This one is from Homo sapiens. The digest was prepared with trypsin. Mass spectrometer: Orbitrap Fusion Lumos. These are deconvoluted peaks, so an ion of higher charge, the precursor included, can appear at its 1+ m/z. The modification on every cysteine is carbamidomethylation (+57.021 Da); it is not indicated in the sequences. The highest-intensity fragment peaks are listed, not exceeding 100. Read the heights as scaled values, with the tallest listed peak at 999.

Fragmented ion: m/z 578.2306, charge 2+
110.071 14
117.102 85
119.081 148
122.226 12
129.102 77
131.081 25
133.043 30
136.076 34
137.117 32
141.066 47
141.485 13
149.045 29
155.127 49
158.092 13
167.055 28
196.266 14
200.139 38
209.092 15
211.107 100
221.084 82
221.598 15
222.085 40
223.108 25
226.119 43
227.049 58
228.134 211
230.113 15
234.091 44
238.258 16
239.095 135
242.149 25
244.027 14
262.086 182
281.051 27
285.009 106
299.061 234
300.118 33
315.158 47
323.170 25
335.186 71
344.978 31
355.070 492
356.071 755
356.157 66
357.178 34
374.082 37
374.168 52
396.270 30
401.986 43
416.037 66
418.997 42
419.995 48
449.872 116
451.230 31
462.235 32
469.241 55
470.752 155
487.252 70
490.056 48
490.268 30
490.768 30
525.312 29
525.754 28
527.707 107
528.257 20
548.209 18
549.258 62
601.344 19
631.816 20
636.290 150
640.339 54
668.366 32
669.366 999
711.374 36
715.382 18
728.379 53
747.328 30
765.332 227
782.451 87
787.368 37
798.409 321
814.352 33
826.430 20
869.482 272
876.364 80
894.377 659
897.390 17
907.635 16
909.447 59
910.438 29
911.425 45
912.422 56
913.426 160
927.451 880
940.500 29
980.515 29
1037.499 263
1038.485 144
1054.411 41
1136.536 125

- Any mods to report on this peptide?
  Yes. To be listed: a heavy SILAC label on K9.

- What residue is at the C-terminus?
  K, that is, lysine.

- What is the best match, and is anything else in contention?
  TCEESSFCK(+8) - high

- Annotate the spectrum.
  y1 +K(+8) 155.127
y2 +C 315.158
y4 +SF 549.258
y5 +S 636.290
y6 +E 765.332
y7 +E 894.377
y8 +C 1054.411
y8^2 527.707
b2 +TC 262.086
y1-18 137.117
y6-18 747.328
y6-18^2 374.168
y7-18 876.364
a2 234.091
imm. C(cam) 133.043

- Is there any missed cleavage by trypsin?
  There are none.

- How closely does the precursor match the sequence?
  With a calculated m/z of 578.2305, the error comes to +0.2 ppm.

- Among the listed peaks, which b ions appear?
  b2.

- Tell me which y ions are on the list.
  y1, y2, y4, y5, y6, y7 and y8.